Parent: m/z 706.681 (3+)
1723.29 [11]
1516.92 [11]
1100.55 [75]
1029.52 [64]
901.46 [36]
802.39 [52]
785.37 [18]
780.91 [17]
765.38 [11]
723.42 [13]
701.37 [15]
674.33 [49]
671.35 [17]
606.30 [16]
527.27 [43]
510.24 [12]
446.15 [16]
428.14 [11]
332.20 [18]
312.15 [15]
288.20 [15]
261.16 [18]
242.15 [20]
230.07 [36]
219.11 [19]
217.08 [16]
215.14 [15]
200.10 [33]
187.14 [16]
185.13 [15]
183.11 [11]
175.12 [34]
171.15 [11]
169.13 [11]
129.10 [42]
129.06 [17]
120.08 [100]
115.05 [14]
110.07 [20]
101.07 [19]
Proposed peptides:
  GGDDTLFALQAGAVQFGTH(+57.02)R: 0.70
Precursor neutral mass: 2117.021 Da
Explained peaks:
immonium Q 101.07
immonium H 110.07
b2 115.05
immonium F 120.08
internal-AG 129.06
y1 175.12
internal-AL 185.13
internal-TL-CO 187.14
internal-QA 200.10
internal-TL 215.14
internal-DT 217.08
internal-FA 219.11
b3 230.07
internal-LQ 242.15
internal-LF 261.16
internal-LFA 332.20
b5-H2O 428.14
b5 446.15
y4-NH3 510.24
y4 527.27
y11-NH3²⁺ 606.30
y12²⁺ 671.35
y5 674.33
y6-NH3 785.37
y6 802.39
y7 901.46
y9 1029.52
y10 1100.55

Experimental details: The origin of the sample is Streptomyces coelicolor A3(2). The sample: strain: A3(2); material: 70S ribosome fraction; genotype: wblC deletion mutant; treatment: tetracycline; dose: 0.25 µg/ml; time: 2 h. Digested with trypsin. Data were collected with HCD fragmentation on Q Exactive.